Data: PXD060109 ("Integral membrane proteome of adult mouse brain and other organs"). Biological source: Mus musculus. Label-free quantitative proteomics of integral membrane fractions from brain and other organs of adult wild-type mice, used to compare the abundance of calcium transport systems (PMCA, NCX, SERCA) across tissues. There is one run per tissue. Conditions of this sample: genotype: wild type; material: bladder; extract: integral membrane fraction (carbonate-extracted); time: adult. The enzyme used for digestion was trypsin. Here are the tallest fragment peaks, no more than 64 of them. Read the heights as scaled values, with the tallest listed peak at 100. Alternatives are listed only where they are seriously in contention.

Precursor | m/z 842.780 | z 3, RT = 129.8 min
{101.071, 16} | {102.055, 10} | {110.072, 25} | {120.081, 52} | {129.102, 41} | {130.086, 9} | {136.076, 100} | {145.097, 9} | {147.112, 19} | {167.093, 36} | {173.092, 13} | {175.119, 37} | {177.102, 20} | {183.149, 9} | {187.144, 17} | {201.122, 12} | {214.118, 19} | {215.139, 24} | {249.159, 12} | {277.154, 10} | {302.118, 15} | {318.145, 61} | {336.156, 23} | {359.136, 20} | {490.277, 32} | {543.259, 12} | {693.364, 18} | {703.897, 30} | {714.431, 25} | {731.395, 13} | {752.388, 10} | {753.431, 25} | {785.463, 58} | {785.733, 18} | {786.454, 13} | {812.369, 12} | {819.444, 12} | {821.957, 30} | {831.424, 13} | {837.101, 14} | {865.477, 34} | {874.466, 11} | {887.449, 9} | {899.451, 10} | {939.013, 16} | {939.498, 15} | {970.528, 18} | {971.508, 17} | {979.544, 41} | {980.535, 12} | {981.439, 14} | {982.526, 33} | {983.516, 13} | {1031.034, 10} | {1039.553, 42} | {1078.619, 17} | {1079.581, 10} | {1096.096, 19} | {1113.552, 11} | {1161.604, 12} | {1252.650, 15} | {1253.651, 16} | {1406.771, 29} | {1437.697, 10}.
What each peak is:
175.119	y1
714.431	y6
785.463	y7
979.544	y8
490.277	y8++
1078.619	y9
1406.771	y13
703.897	y13++
753.431	y14++
821.957	y15++
865.477	y16++
939.013	y17++
982.526	y18++
1039.553	y19++
1096.096	y20++
173.092	b2
336.156	b3
1031.034	y19-NH3++
318.145	b3-H2O
145.097	a2
837.101	precursor-NH3+++
214.118	int. NV
249.159	int. YL-CO
277.154	int. YL
110.072	imm(H)
120.081	imm(F)
136.076	imm(Y)
Interpretation: ATYLNSFSHVGTGIVH[Carbamidomethyl]AINNVVR (90%)
Mods: carbamidomethylation on H16
Theoretical neutral mass: 2525.3139 Da
Bonds covered: 14 of 22
Protein match: Collagen alpha-2(VI) chain (Col6a2, Q02788)
Neutral mass: 2525.318 Da
Order not shown by the fragments: A1-T2, G11-I14, I18-V22